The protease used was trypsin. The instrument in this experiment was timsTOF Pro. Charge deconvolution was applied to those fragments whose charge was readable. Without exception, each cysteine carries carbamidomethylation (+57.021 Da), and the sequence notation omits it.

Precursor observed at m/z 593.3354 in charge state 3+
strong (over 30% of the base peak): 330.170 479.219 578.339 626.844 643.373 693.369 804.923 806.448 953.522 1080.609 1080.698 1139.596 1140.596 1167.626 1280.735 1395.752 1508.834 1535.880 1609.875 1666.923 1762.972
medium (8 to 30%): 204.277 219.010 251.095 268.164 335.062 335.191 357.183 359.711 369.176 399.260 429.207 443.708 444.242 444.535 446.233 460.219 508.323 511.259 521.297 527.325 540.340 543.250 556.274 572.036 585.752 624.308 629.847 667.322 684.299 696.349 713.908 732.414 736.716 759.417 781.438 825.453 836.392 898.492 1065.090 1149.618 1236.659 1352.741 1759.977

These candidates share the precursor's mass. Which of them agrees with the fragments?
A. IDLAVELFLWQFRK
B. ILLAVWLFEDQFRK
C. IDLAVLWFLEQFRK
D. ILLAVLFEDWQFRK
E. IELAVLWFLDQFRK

Answer: E, IELAVLWFLDQFRK.

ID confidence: confident
Peaks accounted for:
m/z 578.34: y(4)
m/z 626.84: y(9) 2+
m/z 693.37: y(5)
m/z 806.45: y(6)
m/z 953.52: y(7)
m/z 1139.60: y(8)
m/z 1140.60: y(8) M+1
m/z 1535.88: y(12)